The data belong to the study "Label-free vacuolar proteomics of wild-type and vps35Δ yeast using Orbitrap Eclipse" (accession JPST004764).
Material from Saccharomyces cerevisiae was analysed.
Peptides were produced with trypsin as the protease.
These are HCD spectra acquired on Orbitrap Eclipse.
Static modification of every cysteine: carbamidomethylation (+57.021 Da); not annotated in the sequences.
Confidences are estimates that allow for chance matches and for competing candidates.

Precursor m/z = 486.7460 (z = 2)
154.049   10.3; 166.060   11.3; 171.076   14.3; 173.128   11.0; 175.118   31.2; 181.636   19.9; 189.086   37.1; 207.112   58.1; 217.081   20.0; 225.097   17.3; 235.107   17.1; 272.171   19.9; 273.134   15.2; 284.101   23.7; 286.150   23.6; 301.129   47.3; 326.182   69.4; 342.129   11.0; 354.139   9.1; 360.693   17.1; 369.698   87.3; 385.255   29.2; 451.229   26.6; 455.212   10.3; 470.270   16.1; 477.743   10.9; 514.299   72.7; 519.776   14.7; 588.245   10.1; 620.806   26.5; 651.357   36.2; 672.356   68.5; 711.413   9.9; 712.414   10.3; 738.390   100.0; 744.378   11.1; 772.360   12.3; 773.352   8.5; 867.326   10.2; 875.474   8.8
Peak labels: 175.118 -> y1, 207.112 -> a2, 225.097 -> internal SH, 235.107 -> b2, 272.171 -> y2, 326.182 -> y5²⁺, 354.139 -> internal SHE, 360.693 -> y6-H2O²⁺, 369.698 -> y6²⁺, 385.255 -> y3, 451.229 -> y7²⁺, 477.743 -> p-H2O²⁺, 514.299 -> y4, 588.245 -> b5, 651.357 -> y5, 738.390 -> y6
Top hit: AYSHELPR [99%]
PTMs: none
Calculated monoisotopic mass: 971.4825 Da
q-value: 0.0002
Taxon: Saccharomyces cerevisiae
Neutral mass: 971.477 Da
Specificity: one end was not made by the enzyme